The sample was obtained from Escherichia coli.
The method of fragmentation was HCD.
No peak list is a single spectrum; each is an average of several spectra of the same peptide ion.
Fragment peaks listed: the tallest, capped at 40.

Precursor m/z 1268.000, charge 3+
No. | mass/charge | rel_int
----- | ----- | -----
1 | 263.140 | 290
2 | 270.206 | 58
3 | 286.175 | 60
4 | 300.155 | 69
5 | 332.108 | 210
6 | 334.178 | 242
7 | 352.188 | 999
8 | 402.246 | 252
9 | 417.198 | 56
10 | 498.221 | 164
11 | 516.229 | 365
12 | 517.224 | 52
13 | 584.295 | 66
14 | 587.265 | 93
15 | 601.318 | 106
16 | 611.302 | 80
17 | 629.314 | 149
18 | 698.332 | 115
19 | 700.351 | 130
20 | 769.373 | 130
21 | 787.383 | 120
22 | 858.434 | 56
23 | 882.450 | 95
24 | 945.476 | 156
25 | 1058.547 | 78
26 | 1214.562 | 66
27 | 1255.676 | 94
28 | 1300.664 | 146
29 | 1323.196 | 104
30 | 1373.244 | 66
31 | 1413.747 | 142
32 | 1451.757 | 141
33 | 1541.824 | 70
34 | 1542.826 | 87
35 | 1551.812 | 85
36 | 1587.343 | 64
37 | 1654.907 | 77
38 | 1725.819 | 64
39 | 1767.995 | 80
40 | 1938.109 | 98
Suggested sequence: AITDDIASLSAVSQVDYDGIILKLNQLSNQVDNLR
Estimated probability: 0.99
PTMs: none; Calculated mass: 3800.9796 Da; Matched intensity: 60%; Source protein: Protein HemX (hemX, P09127); Organism: Escherichia coli
Matched peaks:
b_5	516.229
y_3	402.246
TDD internal	332.108
b_5-18	498.221
y_8	945.476
b_6	629.314
y_11	1300.664
y_12	1413.747
y_26^2+	1451.757
b_7	700.351
b_8-18	769.373
b_8	787.383
a_6	601.318
y_23^2+	1323.196
y_17	1938.109
b_9-18	882.450
y_28-18^2+	1542.826
y_28^2+	1551.812
y_15	1767.995
b_6-18	611.302
b_11	1058.547
y_14	1654.907
y_13	1541.824
y_5-17^2+	300.155
y_29^2+	1587.343
b_3	286.175
y_7	858.434
b_5 iso1	517.224